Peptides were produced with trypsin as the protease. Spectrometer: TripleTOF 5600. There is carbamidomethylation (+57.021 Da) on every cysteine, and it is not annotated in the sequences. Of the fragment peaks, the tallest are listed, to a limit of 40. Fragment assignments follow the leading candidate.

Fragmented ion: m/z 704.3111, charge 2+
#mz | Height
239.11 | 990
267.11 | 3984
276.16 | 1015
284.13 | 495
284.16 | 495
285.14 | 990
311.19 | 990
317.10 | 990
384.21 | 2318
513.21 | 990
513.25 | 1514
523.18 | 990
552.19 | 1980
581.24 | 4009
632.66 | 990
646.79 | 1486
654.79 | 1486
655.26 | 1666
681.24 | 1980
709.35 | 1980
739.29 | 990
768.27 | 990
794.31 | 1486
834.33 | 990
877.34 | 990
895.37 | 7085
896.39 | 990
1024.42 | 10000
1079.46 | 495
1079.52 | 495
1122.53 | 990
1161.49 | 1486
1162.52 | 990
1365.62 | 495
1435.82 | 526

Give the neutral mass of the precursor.
Evaluating 2 × (m/z − 1.00728) gives 1406.608 Da.

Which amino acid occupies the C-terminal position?
Arginine, written R.

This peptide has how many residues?
11 residues long.

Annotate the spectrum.
552.19 y4 | 681.24 y5 +E | 895.37 y7 +TL | 1024.42 y8 +E | 1161.49 y9 +H | 581.24 y9^2 | 654.79 y10^2 +F | 384.21 b3 +VFH | 513.25 b4 +E

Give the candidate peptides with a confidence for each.
VFHETLECCGR
Certainty: 0.99

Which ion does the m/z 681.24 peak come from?
The signal at m/z 681.24 is annotated y5: the last 5 residues (ECCGR), charge 1+.

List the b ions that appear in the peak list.
b3 and b4.

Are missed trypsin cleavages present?
Zero.